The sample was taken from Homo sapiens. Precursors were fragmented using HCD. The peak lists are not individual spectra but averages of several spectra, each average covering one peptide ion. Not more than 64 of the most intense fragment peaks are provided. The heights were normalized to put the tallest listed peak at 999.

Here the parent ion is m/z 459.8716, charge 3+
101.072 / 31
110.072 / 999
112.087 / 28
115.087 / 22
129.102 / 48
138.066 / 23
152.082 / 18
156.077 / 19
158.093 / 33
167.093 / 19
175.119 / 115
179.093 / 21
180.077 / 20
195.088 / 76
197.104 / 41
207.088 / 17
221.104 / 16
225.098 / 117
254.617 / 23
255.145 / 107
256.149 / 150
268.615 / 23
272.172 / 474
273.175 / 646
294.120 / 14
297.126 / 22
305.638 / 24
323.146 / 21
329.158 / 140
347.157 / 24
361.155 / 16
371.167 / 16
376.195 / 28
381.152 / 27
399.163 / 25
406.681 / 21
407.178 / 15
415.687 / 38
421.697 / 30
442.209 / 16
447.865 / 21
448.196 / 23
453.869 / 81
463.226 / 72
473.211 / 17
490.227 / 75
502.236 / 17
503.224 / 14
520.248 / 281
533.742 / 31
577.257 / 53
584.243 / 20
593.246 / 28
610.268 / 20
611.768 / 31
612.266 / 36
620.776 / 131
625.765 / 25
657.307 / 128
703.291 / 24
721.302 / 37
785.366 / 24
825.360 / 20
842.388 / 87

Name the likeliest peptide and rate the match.
HSSSHGQHGSGSGR, 0.99

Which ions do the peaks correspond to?
| m/z | ion |
|---|---|
| 101.072 | imm. Q |
| 110.072 | imm. H |
| 112.087 | imm. R-NH3 |
| 158.093 | y1-NH3 |
| 167.093 | HG-CO internal |
| 175.119 | y1 |
| 195.088 | HG internal |
| 197.104 | a2 |
| 207.088 | b2-H2O |
| 225.098 | b2 |
| 268.615 | b5²⁺ |
| 294.120 | b3-H2O |
| 297.126 | b6²⁺ |
| 323.146 | HGQ internal |
| 329.158 | y7²⁺ |
| 361.155 | b7²⁺ |
| 371.167 | a4 |
| 376.195 | y4 |
| 381.152 | b4-H2O |
| 399.163 | b4 |
| 421.697 | y9²⁺ |
| 453.869 | prec-H2O³⁺ |
| 463.226 | y5 |
| 490.227 | y10²⁺ |
| 502.236 | y6-H2O |
| 503.224 | y6-NH3 |
| 520.248 | y6 |
| 533.742 | y11²⁺ |
| 577.257 | y12²⁺ |
| 593.246 | b6 |
| 611.768 | y13-H2O²⁺ |
| 612.266 | y13-NH3²⁺ |
| 620.776 | y13²⁺ |
| 657.307 | y7 |
| 703.291 | b7-H2O |
| 721.302 | b7 |
| 785.366 | y8 |
| 825.360 | y9-NH3 |
| 842.388 | y9 |

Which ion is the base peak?
The m/z 110.072 peak is imm. H, meaning the immonium ion of histidine.

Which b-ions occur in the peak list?
b2, b4, b5, b6 and b7.